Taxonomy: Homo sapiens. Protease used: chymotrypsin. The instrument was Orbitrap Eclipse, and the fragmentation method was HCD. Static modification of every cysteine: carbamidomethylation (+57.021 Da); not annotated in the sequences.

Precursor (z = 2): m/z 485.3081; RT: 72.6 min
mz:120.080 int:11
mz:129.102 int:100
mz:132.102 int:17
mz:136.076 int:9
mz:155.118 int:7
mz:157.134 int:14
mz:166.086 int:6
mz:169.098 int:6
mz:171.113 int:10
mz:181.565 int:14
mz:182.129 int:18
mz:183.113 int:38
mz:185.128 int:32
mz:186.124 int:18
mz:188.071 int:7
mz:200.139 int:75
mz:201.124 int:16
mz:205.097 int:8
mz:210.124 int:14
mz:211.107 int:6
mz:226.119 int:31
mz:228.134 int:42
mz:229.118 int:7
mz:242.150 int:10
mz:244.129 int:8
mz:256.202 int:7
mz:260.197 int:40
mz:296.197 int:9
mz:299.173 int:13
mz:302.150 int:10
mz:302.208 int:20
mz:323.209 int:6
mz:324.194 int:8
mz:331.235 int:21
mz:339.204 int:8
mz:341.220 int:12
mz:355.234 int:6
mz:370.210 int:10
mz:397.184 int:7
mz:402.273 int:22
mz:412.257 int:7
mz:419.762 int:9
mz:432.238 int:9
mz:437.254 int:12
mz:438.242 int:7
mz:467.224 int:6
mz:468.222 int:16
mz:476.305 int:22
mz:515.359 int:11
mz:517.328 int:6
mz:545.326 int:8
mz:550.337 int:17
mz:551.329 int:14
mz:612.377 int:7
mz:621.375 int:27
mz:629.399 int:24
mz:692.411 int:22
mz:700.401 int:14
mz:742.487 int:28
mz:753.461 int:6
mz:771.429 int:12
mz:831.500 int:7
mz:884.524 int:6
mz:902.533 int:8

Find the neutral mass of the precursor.
(m/z − 1.00728) × 2 = 968.602 Da.

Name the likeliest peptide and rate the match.
QVINLAAKL [99%]

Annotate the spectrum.
132.102 = y1, 157.134 = int(LA-CO), 185.128 = int(LA), 200.139 = a2, 210.124 = b2-H2O, 211.107 = b2-NH3, 228.134 = b2, 260.197 = y2, 299.173 = int(NLA), 323.209 = b3-H2O, 324.194 = b3-NH3, 331.235 = y3, 341.220 = b3, 370.210 = int(NLAA), 402.273 = y4, 412.257 = int(INLA), 419.762 = b8^2, 437.254 = b4-H2O, 476.305 = p-H2O^2, 515.359 = y5, 550.337 = b5-H2O, 612.377 = y6-NH3, 621.375 = b6-H2O, 629.399 = y6, 692.411 = b7-H2O, 742.487 = y7